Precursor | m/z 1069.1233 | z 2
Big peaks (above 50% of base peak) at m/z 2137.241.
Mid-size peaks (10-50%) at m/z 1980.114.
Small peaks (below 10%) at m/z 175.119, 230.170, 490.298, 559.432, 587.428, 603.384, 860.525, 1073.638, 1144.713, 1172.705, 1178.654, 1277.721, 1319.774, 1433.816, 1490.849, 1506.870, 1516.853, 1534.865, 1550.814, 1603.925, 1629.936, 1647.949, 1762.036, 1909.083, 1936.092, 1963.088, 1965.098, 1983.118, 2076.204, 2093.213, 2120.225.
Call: [TMT6plex]-K[TMT6plex]GTDVNVFNTILTTR
Est. probability: 99%
Competing matches: none in contention
PTMs: a TMT 6/10/11-plex tag on the N-terminus and a TMT 6/10/11-plex tag on K1
Chemical formula: C89[13C]8H163N23[15N]2O28
Theoretical neutral mass: 2136.2308 Da
Intensity explained: 77%
Bond coverage: 10 of 14
Taxon: Homo sapiens
Measured neutral mass: 2136.232 Da
Stretches of unproven order: G2-D4, L12-T14
Interpreted peaks: 2137.241 is parent+, 860.525 is b4+, 1277.721 is y11+, 230.170 is whole tag, 1433.816 is b9+, 1534.865 is b10+, 1516.853 is b10-H2O+, 1172.705 is b7+, 1550.814 is y14+, 175.119 is y1+, 1073.638 is b6+, 587.428 is b1+, 1319.774 is b8+, 1647.949 is b11+, 1178.654 is y10+, 1629.936 is b11-H2O+, 559.432 is a1+, 1506.870 is a10+, 490.298 is y4+, 1144.713 is a7+, 603.384 is y5+

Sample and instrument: Organism(s): Homo sapiens. Recorded for this sample: material: esophageal biopsy; multiplexed: Barrett's esophagus, paired adjacent normal and non-Barrett's control biopsies. The digest was prepared with trypsin. Instrument of acquisition: Q Exactive HF-X. The peak lists were processed by MaxQuant, which moves fragments of known charge to their 1+ m/z.